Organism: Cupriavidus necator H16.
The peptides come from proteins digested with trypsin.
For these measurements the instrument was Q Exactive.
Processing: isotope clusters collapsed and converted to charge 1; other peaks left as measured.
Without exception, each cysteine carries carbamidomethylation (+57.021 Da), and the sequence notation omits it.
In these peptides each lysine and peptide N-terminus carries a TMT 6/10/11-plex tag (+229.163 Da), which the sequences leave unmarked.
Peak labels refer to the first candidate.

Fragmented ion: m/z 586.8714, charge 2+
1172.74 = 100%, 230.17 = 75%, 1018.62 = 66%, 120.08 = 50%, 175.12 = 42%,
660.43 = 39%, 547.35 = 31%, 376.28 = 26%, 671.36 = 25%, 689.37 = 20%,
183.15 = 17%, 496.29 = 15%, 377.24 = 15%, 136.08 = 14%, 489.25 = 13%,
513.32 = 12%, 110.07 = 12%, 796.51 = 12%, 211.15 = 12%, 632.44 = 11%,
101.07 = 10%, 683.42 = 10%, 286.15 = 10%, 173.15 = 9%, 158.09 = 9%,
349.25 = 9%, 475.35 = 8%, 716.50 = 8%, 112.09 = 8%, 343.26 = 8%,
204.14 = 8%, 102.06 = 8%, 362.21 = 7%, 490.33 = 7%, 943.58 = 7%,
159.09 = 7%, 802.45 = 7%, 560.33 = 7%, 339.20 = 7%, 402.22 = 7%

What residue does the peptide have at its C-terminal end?
R, that is, arginine.

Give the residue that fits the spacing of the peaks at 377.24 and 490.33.
The interval measures 113.09 and matches leucine or isoleucine (L/I), residue mass 113.08.

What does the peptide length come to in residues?
8 residues in total.

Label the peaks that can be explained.
1172.74 = parent; 230.17 = intact tag; 120.08 = Imm-F; 175.12 = y(1); 660.43 = b(4); 547.35 = b(3); 496.29 = y(4)-NH3; 377.24 = b(1); 513.32 = y(4); 796.51 = y(7); 632.44 = a(4); 101.07 = Imm-Q; 683.42 = y(6); 286.15 = y(2)-NH3; 158.09 = y(1)-NH3; 349.25 = a(1); 112.09 = Imm-R-NH3; 490.33 = b(2); 339.20 = int PLQ

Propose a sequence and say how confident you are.
FLGIPLQR, near certain, 99%

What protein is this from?
Proline--tRNA ligase (proS, Q0K6Q0), residues 269 to 276.

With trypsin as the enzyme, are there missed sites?
Count: 0.

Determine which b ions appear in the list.
b1, b2, b3 and b4.